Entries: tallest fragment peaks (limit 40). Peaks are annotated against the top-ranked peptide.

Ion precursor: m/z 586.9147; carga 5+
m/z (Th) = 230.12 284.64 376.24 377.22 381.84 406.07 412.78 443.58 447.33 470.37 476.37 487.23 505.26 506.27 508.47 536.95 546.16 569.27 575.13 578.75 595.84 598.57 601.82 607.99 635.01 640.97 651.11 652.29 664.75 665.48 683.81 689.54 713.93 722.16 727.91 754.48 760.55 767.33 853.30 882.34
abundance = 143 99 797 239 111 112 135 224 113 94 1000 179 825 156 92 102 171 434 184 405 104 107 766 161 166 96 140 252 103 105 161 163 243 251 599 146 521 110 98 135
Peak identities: y1 = 376.24 | y2 = 505.26 | y3 = 652.29 | y4 = 767.33 | y5 = 882.34 | b5++ = 412.78 | b12+++ = 578.75 | b15+++ = 683.81 | b16+++ = 722.16 | b17+++ = 760.55 | y2-H2O = 487.23 | b3-H3PO4++ = 284.64 | b9-H3PO4++ = 664.75 | b17-H3PO4+++ = 727.91 | b9++ or b10-H3PO4++ = 713.93 | y1 iso1 = 377.22 | y2 iso1 = 506.27
Candidate sequences:
1) [+229.1629]-RLS[+79.9663]SASTGK[+229.1629]PPLSVEDDFEK[+229.1629] (prob. 0.70)
2) [+229.1629]-RLSS[+79.9663]ASTGK[+229.1629]PPLSVEDDFEK[+229.1629] (prob. 0.20)
Neutral mass: 2929.537 Da

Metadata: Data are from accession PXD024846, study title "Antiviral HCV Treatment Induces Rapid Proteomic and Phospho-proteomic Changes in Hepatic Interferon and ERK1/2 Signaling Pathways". The sample was obtained from Homo sapiens. Recorded for this sample: material: liver biopsy; clinical group: chronic hepatitis C virus infection; treatment: before and after direct-acting antiviral therapy mixed in TMT plex. Mass spectrometer: Orbitrap Fusion. Fragment tolerance: 0.5 m/z.